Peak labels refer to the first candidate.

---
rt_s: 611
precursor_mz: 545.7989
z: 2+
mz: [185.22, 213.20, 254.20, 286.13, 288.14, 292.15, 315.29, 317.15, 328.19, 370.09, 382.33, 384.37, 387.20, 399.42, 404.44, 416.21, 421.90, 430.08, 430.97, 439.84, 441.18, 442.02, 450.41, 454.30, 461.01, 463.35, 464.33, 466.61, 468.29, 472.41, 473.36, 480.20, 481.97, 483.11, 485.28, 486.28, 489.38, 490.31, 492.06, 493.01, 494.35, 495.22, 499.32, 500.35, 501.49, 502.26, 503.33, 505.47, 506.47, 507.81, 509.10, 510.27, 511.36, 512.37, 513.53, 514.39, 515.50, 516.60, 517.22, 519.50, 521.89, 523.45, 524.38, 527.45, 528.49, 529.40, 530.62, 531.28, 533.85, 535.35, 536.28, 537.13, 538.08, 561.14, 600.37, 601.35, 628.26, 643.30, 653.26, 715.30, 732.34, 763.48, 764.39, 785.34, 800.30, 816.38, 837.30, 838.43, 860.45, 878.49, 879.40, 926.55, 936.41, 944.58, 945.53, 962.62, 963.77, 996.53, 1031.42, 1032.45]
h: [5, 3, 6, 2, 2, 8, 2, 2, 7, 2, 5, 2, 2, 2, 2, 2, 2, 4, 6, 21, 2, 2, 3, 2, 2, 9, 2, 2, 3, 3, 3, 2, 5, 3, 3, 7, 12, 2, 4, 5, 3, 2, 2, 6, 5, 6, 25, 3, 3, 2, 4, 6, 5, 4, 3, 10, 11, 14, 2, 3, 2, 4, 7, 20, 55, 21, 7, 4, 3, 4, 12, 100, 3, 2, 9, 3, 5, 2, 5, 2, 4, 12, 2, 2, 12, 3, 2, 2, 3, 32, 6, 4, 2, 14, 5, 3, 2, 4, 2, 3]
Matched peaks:
  463.35 y4
  600.37 y5 +H
  763.48 y6 +Y
  878.49 y7 +D
  439.84 y7^2+
  489.38 y8^2+ +V
  213.20 b2 +LV
  328.19 b3 +D
  628.26 b5 +YH
  715.30 b6 +S
  816.38 b7 +T
  944.58 b8 +K
  860.45 y7-H2O
  926.55 b8-H2O
  185.22 a2
  537.13 prec-H2O^2+
  464.33 y4 iso1
  601.35 y5 iso1
  764.39 y6 iso1
  879.40 y7 iso1
  945.53 b8 iso1
Best match: LVDYHSTKK, high
PTMs: none
Calculated mass: 1089.5819 Da
Error: +1.3 ppm
Intensity explained: 38%
Backbone bonds with an ion: 8 of 8
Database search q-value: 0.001
Neutral mass: 1089.583 Da
Cleavage: one end was not made by the enzyme
Order taken from the database: none

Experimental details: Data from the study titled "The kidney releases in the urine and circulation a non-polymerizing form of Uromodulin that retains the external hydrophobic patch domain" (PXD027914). Sample from Homo sapiens. Conditions of this sample: method: Orbitrap Fusion Lumos, trypsin digest, CID. Proteins were digested with trypsin. How were the ions fragmented? By CID. Fragment m/z values are accurate only to about 0.5.